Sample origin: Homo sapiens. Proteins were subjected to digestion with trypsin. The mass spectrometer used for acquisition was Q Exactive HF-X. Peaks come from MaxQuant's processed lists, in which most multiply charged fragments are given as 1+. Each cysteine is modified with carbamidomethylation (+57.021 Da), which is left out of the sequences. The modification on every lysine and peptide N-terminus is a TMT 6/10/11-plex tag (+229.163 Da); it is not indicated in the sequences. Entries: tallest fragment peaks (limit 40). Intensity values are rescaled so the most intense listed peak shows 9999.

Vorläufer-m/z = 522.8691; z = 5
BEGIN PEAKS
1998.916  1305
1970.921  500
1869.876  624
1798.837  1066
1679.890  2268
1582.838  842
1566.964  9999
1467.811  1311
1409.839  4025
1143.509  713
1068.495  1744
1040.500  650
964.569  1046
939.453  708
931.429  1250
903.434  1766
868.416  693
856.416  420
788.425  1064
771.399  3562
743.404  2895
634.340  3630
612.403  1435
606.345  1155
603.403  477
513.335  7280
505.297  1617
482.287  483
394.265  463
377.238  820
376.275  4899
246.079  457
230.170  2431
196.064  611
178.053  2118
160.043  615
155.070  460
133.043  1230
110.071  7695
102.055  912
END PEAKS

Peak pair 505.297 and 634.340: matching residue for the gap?
The gap comes to 129.043. The residue that fits is glutamate (E), residue mass 129.043.

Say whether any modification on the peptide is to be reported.
The answer is no.

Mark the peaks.
immonium E 102.055
immonium H 110.071
immonium C(cam) 133.043
intact tag 230.170
y1 376.275
b1 377.238
b2 505.297
y2 513.335
a3 606.345
y3 612.403
b3 634.340
a4 743.404
b4 771.399
a5 903.434
b5 931.429
b15-H2O^2 1040.500
b7 1143.509
y10 1467.811
y11 1582.838
y12 1679.890
b12 1798.837
b13 1869.876
a14 1970.921
b14 1998.916

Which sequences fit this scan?
FQEHCPDLERQEAEVHK [99%]

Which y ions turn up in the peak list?
y1, y2, y3, y10, y11 and y12.

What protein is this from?
Periplakin (PPL, O60437), residues 690 to 706.